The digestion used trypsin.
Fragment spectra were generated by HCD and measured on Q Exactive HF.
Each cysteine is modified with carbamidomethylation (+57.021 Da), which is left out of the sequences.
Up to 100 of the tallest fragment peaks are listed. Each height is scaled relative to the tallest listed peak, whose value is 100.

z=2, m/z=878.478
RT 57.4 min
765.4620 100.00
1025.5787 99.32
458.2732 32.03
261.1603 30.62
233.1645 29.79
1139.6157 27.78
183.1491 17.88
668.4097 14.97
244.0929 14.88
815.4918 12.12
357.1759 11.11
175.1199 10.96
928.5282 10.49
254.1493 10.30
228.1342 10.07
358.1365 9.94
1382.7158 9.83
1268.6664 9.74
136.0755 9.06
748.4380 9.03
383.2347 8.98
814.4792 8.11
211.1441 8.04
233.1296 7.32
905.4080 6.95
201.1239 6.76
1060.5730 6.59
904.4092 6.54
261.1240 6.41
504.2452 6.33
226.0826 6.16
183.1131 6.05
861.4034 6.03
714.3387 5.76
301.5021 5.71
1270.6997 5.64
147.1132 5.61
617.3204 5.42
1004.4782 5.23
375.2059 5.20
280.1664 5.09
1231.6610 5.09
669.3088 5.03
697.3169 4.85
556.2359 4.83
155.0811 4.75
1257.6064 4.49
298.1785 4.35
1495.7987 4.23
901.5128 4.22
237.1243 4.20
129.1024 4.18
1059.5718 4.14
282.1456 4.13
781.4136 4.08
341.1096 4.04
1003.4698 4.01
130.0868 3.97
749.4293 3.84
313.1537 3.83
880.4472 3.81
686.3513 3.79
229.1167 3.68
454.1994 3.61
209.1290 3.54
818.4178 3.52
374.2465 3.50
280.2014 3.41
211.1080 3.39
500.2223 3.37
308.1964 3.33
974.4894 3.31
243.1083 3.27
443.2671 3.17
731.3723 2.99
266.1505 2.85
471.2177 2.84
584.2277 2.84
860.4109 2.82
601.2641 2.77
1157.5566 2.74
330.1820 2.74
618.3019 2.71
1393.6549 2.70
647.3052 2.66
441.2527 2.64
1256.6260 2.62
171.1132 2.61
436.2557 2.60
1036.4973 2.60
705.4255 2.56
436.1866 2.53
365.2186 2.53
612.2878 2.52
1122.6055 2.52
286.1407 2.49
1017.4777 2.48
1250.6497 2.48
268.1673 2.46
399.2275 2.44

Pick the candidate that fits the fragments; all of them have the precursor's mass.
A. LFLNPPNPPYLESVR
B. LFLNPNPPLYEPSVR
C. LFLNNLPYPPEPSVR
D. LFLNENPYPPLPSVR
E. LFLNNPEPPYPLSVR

It is D, LFLNENPYPPLPSVR. Matched b and y ions stand at 6 for A, 7 for B, 8 for C, 14 for D and 7 for E.

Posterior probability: 0.99
Peaks accounted for:
ion	m/z
immonium Y	136.08
y1+	175.12
int(PL-CO)	183.15
int(PL)	211.14
int(NE-H2O)	226.08
int(LN)	228.13
int(PY-CO)	233.13
a2+	233.16
int(NE)	244.09
int(PY)	261.12
b2+	261.16
int(LPS-H2O)	280.17
int(LPS)	298.18
int(PPL)	308.20
int(LNE)	357.18
int(NEN)	358.14
b3+	374.25
int(FLN)	375.21
y7++	383.23
y4-NH3+	441.25
y4+	458.27
int(LNEN)	471.22
int(FLNE)	504.25
y6+	668.41
b6-NH3+	714.34
b6+	731.37
y7-NH3+	748.44
y7+	765.46
y8+	928.53
y9+	1025.58
y10-NH3+	1122.61
y10+	1139.62
y11-H2O+	1250.65
y11+	1268.67
y12+	1382.72
y13+	1495.80